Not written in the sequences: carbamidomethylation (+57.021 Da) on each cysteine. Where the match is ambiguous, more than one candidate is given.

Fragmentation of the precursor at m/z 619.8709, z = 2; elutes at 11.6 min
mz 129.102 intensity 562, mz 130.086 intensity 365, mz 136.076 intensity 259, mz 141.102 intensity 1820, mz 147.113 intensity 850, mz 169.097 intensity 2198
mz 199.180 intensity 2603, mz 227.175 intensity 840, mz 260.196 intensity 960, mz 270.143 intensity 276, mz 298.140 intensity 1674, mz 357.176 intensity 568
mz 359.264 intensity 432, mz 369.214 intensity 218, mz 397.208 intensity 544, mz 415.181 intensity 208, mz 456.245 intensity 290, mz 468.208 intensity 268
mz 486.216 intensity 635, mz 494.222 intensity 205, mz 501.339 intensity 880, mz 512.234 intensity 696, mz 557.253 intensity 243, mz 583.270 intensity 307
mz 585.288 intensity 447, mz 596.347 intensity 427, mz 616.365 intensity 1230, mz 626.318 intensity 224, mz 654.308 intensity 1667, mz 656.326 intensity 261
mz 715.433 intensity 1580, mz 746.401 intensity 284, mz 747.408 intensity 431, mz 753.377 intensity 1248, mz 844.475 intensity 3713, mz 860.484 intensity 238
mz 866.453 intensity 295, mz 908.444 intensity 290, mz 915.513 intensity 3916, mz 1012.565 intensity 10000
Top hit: LLPAEVDAAVIK (confidence 99%)
PTMs: none
Formula: C57H99N13O17
Calculated monoisotopic mass: 1237.7282 Da
Matched intensity: 81%
Backbone bonds with an ion: 9 of 11
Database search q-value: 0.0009
Observed mass: 1237.727 Da
Ions assigned:
| m/z | ion |
|---|---|
| 1012.57 | y10 |
| 915.51 | y9 |
| 844.48 | y8 |
| 199.18 | a2 |
| 169.10 | int PA |
| 141.10 | int PA-CO |
| 298.14 | int PAE |
| 715.43 | y7 |
| 616.37 | y6 |
| 260.20 | y2 |
| 501.34 | y5 |
| 147.11 | y1 |
| 227.18 | b2 |
| 512.23 | int PAEVD |
| 357.18 | int VDAA |
| 129.10 | y1-H2O |
| 397.21 | int PAEV |
| 359.26 | y3 |
| 130.09 | y1-NH3 |
| 583.27 | int PAEVDA |
| 415.18 | int AEVD |

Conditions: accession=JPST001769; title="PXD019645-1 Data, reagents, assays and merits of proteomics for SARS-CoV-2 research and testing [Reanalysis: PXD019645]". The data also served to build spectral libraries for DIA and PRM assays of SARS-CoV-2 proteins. The sample was digested using trypsin. MS instrument: Orbitrap Fusion Lumos.